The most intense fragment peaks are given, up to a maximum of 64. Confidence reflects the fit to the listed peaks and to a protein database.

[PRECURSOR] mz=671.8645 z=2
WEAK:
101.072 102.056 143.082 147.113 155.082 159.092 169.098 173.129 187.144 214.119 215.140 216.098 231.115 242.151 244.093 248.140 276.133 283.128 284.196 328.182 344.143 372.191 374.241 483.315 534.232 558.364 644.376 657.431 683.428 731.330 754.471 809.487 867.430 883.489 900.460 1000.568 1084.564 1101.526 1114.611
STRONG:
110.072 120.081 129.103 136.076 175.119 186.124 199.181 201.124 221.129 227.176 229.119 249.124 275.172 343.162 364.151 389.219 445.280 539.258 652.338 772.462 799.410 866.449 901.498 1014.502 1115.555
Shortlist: {"VENVEDVLAVGAK": 0.99}
Modified residues: none
Precursor error: +0.3 ppm
Intensity explained: 33%
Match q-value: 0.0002
Species: Streptomyces rimosus
Observed mass: 1341.714 Da
Ion assignments:
y9: 901.498
a2: 201.124
b2: 229.119
b3: 343.162
y8: 772.462
y3: 275.172
y1-H2O: 129.103
y5: 445.280
y1: 147.113
y10: 1000.568
y6: 558.364
y4: 374.241
y11: 1114.611
E immonium: 102.056
y7: 657.431
int VLA: 284.196
y9-H2O: 883.489

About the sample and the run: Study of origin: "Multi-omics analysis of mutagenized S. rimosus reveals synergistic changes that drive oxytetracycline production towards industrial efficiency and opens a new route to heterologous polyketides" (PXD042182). Sample species: Streptomyces rimosus subsp. rimosus. Experimental condition: material: cells. The enzyme used for digestion was trypsin. Data were collected on Q Exactive HF. Note that fragments of known charge are reported as if singly charged.